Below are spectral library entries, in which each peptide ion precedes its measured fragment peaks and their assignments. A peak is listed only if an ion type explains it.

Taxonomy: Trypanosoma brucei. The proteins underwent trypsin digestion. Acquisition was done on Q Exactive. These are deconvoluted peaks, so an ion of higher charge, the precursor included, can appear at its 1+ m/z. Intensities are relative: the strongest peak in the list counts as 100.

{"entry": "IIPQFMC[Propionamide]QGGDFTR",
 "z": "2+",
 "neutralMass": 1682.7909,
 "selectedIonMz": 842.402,
 "mz": [1457.630, 1232.523, 226.119, 954.409, 1085.443, 373.188, 652.304, 199.182, 780.364, 120.081, 423.234, 198.124, 175.119, 1440.611, 1360.574, 101.072, 339.205, 671.790, 227.175, 1343.538, 504.226],
 "intensity": [100, 91, 84, 57, 44, 39, 32, 26, 20, 17, 15, 15, 14, 12, 10, 7, 5, 5, 4, 3, 3],
 "label": ["y12", "y10", "internal-PQ", "y8", "y9", "internal-PQF", "y6", "a2", "y7", "F immonium", "y3", "internal-PQ-CO", "y1", "y12-NH3", "y11", "Q immonium", "internal-IPQ", "y11-H2O++", "b2", "y11-NH3", "internal-PQFM"]}
Probability: 90%

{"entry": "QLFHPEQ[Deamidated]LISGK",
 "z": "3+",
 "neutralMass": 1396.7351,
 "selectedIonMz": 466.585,
 "mz": [120.081, 291.167, 129.103, 110.072, 147.113, 872.470, 130.087, 864.388, 204.135, 509.256, 404.251, 102.056, 508.270, 224.141, 469.232, 432.207, 356.146, 186.124, 371.211, 735.344, 101.071, 775.419, 863.406],
 "intensity": [100, 63, 61, 45, 42, 34, 34, 32, 23, 23, 21, 19, 19, 19, 18, 16, 13, 11, 11, 10, 10, 9, 8],
 "label": ["F immonium", "y3", "y1-H2O", "H immonium", "y1", "y8", "y1-NH3", "b7-NH3", "y2", "b4-NH3", "y4", "E immonium", "b4-H2O", "b2-H2O", "internal-PEQ[Deamidated]L", "b7-H2O++", "internal-PEQ[Deamidated]", "y2-H2O", "b3-H2O", "b6-NH3", "a1", "y7", "b7-H2O"]}
Probability: 95%